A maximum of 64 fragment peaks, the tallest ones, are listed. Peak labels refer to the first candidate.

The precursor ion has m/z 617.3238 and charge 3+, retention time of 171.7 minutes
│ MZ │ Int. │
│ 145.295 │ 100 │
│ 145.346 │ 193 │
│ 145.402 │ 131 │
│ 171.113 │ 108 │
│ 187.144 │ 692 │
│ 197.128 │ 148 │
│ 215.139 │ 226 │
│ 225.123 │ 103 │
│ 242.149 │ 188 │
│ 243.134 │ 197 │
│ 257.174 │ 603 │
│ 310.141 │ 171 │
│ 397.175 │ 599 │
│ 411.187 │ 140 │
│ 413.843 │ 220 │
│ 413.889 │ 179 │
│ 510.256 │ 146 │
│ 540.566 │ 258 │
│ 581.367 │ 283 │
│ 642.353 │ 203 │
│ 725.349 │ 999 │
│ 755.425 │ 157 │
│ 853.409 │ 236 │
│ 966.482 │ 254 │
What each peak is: y6 = 725.349; a2 = 187.144; y3 = 397.175; y8 = 966.482; y7 = 853.409; b2 = 215.139; b6 = 642.353; int. LE = 243.134; int. LQ = 242.149; y2 = 310.141; b7 = 755.425; b2-H2O = 197.128; y4 = 510.256; int. GL = 171.113; int. LE-H2O = 225.123
Call: TLQGLEIELQSQLSM(diox)K, 45%; alternatively TIQGLEIELQSQLSM(diox)K, 45%
The sequence fits with Ile and with Leu.
Measured neutral mass: 1848.950 Da

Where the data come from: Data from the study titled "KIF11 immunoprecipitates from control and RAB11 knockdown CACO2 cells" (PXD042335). The sample analysed here came from Homo sapiens. Recorded for this sample: strain: Caco2; material: cell lysate immunoprecipitate; genotype: RAB11 knockdown; treatment: anti-KIF11 immunoprecipitation. The peptides result from digestion with trypsin. How were the spectra acquired? On Q Exactive HF, using HCD.